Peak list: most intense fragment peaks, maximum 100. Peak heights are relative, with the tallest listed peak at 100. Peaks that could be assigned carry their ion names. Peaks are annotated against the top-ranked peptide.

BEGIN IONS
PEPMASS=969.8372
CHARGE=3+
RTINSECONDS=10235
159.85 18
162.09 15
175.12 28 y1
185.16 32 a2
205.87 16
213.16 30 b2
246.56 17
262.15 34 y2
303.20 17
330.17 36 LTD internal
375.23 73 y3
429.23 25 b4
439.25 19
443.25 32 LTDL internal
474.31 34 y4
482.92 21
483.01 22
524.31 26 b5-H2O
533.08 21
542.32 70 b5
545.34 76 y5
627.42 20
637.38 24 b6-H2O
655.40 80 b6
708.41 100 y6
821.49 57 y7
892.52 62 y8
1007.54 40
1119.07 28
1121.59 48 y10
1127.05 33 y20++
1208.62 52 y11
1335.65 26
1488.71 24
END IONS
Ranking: {"VLTDLLPVLEAQEDYSNDALYAVLSR": "secure"}
Mods: none
Molecular formula: C130H207N31O44
Monoisotopic mass: 2906.4913 Da
Error: -0.5 ppm
Explained intensity: 76%
Neutral mass: 2906.490 Da

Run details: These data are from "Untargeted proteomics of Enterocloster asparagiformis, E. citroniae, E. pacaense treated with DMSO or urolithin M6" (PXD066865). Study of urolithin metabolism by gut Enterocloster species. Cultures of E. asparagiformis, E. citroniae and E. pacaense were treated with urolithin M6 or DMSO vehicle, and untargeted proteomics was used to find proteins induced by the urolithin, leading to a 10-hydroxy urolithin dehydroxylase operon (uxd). The protease here was trypsin. Mass spectrometer: Orbitrap Fusion.